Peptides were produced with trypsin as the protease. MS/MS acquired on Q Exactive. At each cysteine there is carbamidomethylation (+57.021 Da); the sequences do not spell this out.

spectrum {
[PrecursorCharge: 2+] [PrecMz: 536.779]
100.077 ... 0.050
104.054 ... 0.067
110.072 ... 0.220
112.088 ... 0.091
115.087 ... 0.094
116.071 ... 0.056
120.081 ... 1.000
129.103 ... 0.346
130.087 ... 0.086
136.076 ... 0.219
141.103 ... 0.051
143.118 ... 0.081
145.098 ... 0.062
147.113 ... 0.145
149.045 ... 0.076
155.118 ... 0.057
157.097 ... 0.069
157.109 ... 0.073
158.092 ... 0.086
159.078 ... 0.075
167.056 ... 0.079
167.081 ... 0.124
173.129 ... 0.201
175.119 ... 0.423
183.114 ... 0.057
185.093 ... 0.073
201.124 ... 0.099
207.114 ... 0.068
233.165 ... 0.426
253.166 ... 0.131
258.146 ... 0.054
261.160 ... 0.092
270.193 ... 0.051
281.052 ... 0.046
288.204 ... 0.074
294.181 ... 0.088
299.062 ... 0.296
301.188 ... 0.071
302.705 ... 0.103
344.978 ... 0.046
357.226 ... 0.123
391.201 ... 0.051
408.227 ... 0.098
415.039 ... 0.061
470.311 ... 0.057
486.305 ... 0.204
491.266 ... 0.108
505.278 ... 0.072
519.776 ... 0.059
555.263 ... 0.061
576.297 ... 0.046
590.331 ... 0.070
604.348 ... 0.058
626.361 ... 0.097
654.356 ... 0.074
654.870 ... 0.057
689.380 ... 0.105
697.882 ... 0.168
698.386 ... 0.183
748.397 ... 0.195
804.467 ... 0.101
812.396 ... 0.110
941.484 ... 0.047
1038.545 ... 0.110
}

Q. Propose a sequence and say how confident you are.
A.
* IFSAVM[+15.9949]NFK, probability 99%

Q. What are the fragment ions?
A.
104.054 → M immonium
120.081 → F immonium
129.103 → y_1-18
130.087 → y_1-17
147.113 → y_1
233.165 → a_2
258.146 → int SAV
261.160 → b_2
294.181 → y_2
391.201 → y_3-17
408.227 → y_3
555.263 → y_4
590.331 → y_5-64
748.397 → y_7-64
812.396 → y_7

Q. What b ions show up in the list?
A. b2.

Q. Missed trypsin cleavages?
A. No.